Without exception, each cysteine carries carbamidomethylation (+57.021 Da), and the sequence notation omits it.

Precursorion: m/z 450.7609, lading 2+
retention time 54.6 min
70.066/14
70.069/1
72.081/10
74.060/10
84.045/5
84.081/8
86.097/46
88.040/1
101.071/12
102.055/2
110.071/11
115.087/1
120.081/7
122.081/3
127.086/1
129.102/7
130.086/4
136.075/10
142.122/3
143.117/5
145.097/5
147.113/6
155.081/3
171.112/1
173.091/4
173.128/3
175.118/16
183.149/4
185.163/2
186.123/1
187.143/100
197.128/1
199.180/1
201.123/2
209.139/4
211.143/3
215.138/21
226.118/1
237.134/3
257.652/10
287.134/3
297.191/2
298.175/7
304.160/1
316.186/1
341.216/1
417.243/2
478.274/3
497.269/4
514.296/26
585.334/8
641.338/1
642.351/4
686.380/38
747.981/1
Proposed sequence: TLTAPLER
Probability correct: 99%
Elemental formula: C39H69N11O13
Precursor error: -0.4 ppm
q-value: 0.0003
Stretches of unproven order: T1-L2
Ions assigned: 175.118 is y_1 +R, 304.160 is y_2 +E, 417.243 is y_3 +L, 514.296 is y_4 +P, 257.652 is y_4^2+, 585.334 is y_5 +A, 686.380 is y_6 +T, 215.138 is b_2 +TL, 316.186 is b_3 +T, 287.134 is y_2-NH3, 497.269 is y_4-NH3, 197.128 is b_2-H2O, 298.175 is b_3-H2O, 74.060 is a_1, 187.143 is a_2, 145.097 is TA-CO internal, 155.081 is TA-H2O internal, 173.091 is TA internal, 183.149 is PL-CO internal, 211.143 is PL internal, 70.066 is imm(P), 84.045 is imm(E-H2O), 86.097 is imm(L/I), 102.055 is imm(E)

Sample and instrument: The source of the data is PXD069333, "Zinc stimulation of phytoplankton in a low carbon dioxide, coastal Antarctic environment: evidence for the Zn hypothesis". Conditions of this sample: organism: marine phytoplankton community (marine metagenome); material: seawater particulate biomass on GFF filter; setting: coastal Antarctic surface ocean, shipboard incubation. Digested with trypsin. Instrument: Orbitrap Fusion.